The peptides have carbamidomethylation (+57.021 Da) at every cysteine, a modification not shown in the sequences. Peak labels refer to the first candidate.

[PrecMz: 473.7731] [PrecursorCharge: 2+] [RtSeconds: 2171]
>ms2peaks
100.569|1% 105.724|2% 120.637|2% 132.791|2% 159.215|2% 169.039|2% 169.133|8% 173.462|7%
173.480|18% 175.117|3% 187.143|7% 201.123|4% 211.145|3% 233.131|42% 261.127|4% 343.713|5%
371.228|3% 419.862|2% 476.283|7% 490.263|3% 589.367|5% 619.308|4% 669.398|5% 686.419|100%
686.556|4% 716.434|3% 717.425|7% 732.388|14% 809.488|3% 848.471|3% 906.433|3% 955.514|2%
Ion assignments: 175.117 -> y1 +R, 476.283 -> y4 +LST, 589.367 -> y5 +L, 686.419 -> y6 +P, 343.713 -> y6 2+, 261.127 -> b2 +M[+15.9949]I, 669.398 -> y6-NH3, 233.131 -> a2, 201.123 -> int(LS), 211.145 -> int(IP)
Putative peptide: M[+15.9949]IPLLSTR (98%)
Formula: C41H75N11O12S
Precursor mass error: -0.1 ppm
Intensity explained: 64%
Measured neutral mass: 945.532 Da

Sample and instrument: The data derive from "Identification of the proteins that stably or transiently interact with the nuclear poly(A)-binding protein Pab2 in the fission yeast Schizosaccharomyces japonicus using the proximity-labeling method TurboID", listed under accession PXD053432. Taxon: Schizosaccharomyces japonicus. Conditions of this sample: material: vegetative cells; genotype: Pab2-TurboID fusion; treatment: bait: Pab2-TurboID proximity labeling; extract: streptavidin enrichment of biotinylated proteins. Peptides were generated by digestion with trypsin. Fragment spectra were generated by HCD and measured on Orbitrap Fusion.